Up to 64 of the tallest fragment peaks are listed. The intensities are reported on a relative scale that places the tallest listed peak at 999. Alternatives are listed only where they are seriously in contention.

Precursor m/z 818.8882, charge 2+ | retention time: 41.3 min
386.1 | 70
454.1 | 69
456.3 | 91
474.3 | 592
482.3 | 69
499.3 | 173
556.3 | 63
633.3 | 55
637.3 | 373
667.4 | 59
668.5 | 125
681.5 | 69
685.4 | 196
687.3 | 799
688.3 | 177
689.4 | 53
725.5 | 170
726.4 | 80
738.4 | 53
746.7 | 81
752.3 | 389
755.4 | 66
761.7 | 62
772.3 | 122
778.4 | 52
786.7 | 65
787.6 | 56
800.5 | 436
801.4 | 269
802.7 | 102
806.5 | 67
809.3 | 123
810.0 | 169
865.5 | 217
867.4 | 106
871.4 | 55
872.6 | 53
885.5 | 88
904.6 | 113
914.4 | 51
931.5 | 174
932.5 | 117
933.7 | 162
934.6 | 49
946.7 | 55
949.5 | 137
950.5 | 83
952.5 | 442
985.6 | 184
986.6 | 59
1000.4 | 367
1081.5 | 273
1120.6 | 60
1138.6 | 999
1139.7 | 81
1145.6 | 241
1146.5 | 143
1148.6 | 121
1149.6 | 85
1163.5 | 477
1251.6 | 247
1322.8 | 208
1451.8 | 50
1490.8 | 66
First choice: NAEALGESIDYPTEK [0.99]
Chemical formula: C70H109N17O28; Share of listed intensity explained: 56%; Neutral mass: 1635.762 Da; Residues whose order the peaks leave open: N1-A2, P12-E14
Labelled peaks:
386.1 | 70 [b(4)]
454.1 | 69 [none]
456.3 | 91 [y(4)-H2O]
474.3 | 592 [y(4)]
482.3 | 69 [b(5)-NH3]
499.3 | 173 [b(5)]
556.3 | 63 [b(6)]
633.3 | 55 [none]
637.3 | 373 [y(5)]
667.4 | 59 [b(7)-H2O]
668.5 | 125 [none]
681.5 | 69 [none]
685.4 | 196 [b(7)]
687.3 | 799 [none]
688.3 | 177 [none]
689.4 | 53 [none]
725.5 | 170 [none]
726.4 | 80 [none]
738.4 | 53 [none]
746.7 | 81 [none]
752.3 | 389 [y(6)]
755.4 | 66 [b(8)-NH3]
761.7 | 62 [none]
772.3 | 122 [b(8)]
778.4 | 52 [none]
786.7 | 65 [none]
787.6 | 56 [none]
800.5 | 436 [none]
801.4 | 269 [none]
802.7 | 102 [none]
806.5 | 67 [none]
809.3 | 123 [none]
810.0 | 169 [precursor-H2O 2+]
865.5 | 217 [y(7)]
867.4 | 106 [b(9)-H2O]
871.4 | 55 [none]
872.6 | 53 [none]
885.5 | 88 [b(9)]
904.6 | 113 [none]
914.4 | 51 [none]
931.5 | 174 [none]
932.5 | 117 [none]
933.7 | 162 [none]
934.6 | 49 [none]
946.7 | 55 [none]
949.5 | 137 [none]
950.5 | 83 [none]
952.5 | 442 [y(8)]
985.6 | 184 [none]
986.6 | 59 [none]
1000.4 | 367 [b(10)]
1081.5 | 273 [y(9)]
1120.6 | 60 [y(10)-H2O]
1138.6 | 999 [y(10)]
1139.7 | 81 [y(10) iso1]
1145.6 | 241 [none]
1146.5 | 143 [none]
1148.6 | 121 [none]
1149.6 | 85 [none]
1163.5 | 477 [b(11)]
1251.6 | 247 [y(11)]
1322.8 | 208 [y(12)]
1451.8 | 50 [y(13)]
1490.8 | 66 [b(14)]

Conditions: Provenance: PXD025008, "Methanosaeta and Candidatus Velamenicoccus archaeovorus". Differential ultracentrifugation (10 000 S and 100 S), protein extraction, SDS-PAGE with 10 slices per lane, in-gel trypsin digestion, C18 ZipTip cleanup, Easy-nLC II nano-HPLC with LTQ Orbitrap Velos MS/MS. Experimental condition: run type: fraction series; organism: Methanosaeta and Candidatus Velamenicoccus archaeovorus (enrichment culture); material: cells; medium: methanogenic medium with limonene as carbon source; fraction: gel slice 10. Digestion of the proteins employed trypsin. Fragmentation was carried out by CID, with LTQ Orbitrap Velos as the instrument. The fragment scans are low resolution (about ±0.5 m/z).